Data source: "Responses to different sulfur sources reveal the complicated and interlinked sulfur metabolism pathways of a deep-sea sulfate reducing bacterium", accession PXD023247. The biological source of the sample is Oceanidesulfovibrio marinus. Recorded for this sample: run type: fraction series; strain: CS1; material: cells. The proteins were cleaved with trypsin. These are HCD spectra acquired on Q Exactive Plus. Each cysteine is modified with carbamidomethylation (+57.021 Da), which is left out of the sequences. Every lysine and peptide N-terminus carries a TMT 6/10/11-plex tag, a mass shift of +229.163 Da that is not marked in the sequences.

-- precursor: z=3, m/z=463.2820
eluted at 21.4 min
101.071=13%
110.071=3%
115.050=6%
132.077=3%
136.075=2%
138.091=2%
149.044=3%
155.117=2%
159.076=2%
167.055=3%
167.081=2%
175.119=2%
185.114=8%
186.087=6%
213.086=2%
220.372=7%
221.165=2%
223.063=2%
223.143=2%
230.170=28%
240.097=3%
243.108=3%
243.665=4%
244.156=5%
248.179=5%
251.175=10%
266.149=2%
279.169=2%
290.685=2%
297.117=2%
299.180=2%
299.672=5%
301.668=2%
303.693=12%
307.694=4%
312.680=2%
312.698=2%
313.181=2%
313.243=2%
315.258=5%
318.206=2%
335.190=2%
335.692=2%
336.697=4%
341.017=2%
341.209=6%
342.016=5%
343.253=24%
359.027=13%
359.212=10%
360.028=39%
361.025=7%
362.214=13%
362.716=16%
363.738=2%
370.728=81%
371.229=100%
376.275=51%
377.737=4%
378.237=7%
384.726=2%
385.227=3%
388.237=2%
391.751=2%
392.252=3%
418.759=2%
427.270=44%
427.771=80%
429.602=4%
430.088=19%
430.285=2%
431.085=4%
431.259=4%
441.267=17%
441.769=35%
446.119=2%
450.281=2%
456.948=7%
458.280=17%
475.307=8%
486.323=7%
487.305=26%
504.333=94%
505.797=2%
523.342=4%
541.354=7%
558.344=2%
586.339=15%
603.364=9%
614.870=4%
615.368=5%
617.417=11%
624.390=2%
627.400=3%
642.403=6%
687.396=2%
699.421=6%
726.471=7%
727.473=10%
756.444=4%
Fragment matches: y1 +K = 376.28, y2 +Q = 504.33, b1 +I = 343.25, b3 +PT = 541.35, b4 +T = 642.40, b5 +G = 699.42, b6 +G = 756.44, y2-H2O = 486.32, y2-NH3 = 487.31, y2-NH3++ = 244.16, y3-NH3 = 615.37, y4-NH3++ = 336.70, b3-H2O = 523.34, b4-H2O = 624.39, a1 = 315.26, internal GGQ = 243.11, imm. Q = 101.07, tag ion = 230.17
Possible sequences: {"IPTTGGQQK": "99%"}
Precursor error: +0.4 ppm | Explained intensity: 28% | Bonds covered: 7 of 8 | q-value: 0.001 | Protein's organism: Oceanidesulfovibrio marinus | Precursor neutral mass: 1386.824 Da